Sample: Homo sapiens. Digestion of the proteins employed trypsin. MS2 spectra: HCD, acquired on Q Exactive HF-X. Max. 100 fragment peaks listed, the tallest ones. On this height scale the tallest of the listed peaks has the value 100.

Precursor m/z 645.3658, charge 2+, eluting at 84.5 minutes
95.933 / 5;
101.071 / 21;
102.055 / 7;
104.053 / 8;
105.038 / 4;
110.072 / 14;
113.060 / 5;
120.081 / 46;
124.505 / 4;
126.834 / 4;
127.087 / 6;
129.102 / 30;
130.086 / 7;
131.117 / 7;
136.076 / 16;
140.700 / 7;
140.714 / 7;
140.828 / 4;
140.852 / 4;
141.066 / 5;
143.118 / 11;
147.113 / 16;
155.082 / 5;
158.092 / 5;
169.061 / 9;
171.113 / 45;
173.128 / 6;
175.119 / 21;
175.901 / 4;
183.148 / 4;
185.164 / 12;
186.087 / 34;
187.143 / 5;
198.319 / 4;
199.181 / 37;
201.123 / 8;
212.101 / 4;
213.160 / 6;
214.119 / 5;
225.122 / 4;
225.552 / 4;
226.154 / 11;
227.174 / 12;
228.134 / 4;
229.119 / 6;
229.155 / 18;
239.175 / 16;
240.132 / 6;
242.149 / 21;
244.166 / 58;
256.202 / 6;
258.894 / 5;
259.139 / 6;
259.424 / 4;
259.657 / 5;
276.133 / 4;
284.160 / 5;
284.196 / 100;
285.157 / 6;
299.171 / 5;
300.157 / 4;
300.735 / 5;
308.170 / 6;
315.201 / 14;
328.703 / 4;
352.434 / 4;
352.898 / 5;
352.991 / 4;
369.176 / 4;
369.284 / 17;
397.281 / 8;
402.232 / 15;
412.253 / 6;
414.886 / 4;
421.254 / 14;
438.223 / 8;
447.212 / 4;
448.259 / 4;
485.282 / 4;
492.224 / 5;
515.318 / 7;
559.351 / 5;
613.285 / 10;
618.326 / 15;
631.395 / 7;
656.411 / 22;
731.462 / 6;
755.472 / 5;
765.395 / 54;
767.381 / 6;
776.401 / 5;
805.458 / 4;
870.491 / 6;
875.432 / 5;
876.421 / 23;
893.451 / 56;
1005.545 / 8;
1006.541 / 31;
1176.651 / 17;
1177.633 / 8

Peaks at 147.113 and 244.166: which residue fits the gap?
With a residue mass of 97.053, proline (P) matches the gap of 97.053.

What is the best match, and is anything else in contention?
IGLIQFCLSAPK
Probability: 99%

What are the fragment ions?
101.071 = imm Q, 120.081 = imm F, 129.102 = y1-H2O, 130.086 = y1-NH3, 143.118 = a2, 147.113 = y1, 171.113 = b2, 173.128 = int LS-CO, 199.181 = int LI-CO, 201.123 = int LS, 226.154 = y2-H2O, 227.174 = int LI, 242.149 = int IQ, 244.166 = y2, 256.202 = a3, 276.133 = int QF, 284.196 = b3, 315.201 = y3, 369.284 = a4, 397.281 = b4, 402.232 = y4, 412.253 = int GLIQ, 438.223 = y8-H2O^2, 492.224 = int IQFC, 515.318 = y5, 618.326 = y6, 765.395 = y7, 870.491 = b8-H2O, 876.421 = y8-NH3, 893.451 = y8, 1006.541 = y9, 1176.651 = y11

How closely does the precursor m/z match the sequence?
Calculated m/z: 645.3679; error: -3.3 ppm.

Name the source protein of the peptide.
T-complex protein 1 subunit delta (CCT4, P50991), residues 246 to 257.

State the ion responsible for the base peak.
mz=284.196; ion=b3; description=the first 3 residues (IGL), charge 1+